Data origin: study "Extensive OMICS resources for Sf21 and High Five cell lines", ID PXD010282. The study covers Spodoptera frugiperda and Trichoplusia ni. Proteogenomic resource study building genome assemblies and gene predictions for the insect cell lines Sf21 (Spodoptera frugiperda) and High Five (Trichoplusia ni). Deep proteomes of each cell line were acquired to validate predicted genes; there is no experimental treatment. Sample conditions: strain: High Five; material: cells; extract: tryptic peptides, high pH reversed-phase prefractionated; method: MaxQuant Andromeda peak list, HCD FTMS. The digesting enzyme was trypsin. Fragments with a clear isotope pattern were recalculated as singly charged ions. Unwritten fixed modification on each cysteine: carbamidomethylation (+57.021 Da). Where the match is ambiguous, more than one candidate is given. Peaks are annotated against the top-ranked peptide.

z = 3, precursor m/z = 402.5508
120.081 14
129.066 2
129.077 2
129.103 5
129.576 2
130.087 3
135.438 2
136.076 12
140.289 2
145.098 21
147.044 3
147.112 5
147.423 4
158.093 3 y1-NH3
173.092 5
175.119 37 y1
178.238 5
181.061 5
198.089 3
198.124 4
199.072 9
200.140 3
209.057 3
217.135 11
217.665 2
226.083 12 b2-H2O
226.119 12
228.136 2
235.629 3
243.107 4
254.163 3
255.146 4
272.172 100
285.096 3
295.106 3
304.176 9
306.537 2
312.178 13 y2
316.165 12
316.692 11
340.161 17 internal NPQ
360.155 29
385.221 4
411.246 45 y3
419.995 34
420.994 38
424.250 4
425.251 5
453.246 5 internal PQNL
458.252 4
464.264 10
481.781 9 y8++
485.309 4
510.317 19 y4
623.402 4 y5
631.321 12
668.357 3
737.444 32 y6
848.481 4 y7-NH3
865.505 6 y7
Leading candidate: ENPQNLVVHR (prob. 99%)
Chemical formula: C51H84N18O16
Matched intensity: 32%
Neutral mass: 1204.631 Da